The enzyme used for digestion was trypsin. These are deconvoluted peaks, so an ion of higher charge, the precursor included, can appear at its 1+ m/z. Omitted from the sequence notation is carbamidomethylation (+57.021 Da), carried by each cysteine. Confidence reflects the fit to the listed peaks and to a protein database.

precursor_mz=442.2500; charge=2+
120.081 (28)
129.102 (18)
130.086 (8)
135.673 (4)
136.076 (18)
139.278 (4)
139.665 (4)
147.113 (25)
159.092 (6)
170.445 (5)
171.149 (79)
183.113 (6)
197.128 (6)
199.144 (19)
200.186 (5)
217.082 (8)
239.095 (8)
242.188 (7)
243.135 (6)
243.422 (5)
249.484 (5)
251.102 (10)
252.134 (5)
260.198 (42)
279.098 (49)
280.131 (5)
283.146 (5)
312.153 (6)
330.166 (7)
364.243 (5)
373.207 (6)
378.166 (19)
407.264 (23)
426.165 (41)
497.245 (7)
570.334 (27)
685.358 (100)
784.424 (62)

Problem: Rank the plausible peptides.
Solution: VVDYFLK
Estimated confidence: fairly confident
Next best: VVDYFIK (doubtful)

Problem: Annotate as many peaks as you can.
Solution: 120.081 [immonium F]; 129.102 [y1-H2O]; 130.086 [y1-NH3]; 136.076 [immonium Y]; 147.113 [y1]; 171.149 [a2]; 199.144 [b2]; 242.188 [y2-H2O]; 251.102 [internal DY-CO]; 260.198 [y2]; 279.098 [internal DY]; 378.166 [internal VDY]; 407.264 [y3]; 426.165 [internal DYF]; 570.334 [y4]; 685.358 [y5]; 784.424 [y6]

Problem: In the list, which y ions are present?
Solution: y1, y2, y3, y4, y5 and y6.

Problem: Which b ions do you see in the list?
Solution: b2.

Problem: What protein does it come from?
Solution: Exonuclease 3'-5' domain-containing protein 2 (LOC113493047, A0A7E5VEA2, Trichoplusia ni), residues 486 to 492; the same sequence is also encoded elsewhere (other genes: 1).